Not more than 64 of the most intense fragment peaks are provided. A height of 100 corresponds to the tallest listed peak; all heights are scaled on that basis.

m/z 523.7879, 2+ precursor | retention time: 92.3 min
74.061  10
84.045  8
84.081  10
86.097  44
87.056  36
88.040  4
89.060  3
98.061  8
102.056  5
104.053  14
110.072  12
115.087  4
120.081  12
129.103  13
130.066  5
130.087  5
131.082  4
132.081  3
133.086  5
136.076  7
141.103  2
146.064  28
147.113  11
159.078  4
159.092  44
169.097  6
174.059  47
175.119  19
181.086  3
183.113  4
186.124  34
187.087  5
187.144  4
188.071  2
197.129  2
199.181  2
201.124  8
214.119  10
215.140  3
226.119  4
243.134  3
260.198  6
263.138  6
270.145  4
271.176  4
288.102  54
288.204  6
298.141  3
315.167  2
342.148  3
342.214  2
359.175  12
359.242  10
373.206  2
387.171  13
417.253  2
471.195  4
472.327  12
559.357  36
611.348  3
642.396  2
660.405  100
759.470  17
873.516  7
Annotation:
175.119	y1
288.204	y2
359.242	y3
472.327	y4
559.357	y5
660.405	y6
759.470	y7
873.516	y8
174.059	b1
288.102	b2
387.171	b3
271.176	y2-17
342.214	y3-17
642.396	y6-18
471.195	b4-17
146.064	a1
359.175	a3
183.113	int(VT-18)
186.124	int(NV-28)
201.124	int(VT)
214.119	int(NV)
315.167	int(NVT)
373.206	int(TSIA)
74.061	imm. T
86.097	imm. L/I
87.056	imm. N
104.053	imm. M
Peptide candidates:
* (+42.01)-MNVTSIALR, 99%
PTMs: acetylation on the N-terminus | Error: +2.1 ppm | Explained intensity: 70% | Bonds covered: 8 of 8 | Protein match: RecQ-mediated genome instability protein 1 (RMI1, Q9H9A7) | Position in protein: 1-9

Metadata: The sample was taken from Homo sapiens. Recorded for this sample: treatment: SP1 motif DNA; method: label-free. The peptides result from digestion with trypsin. Fragmentation method: HCD.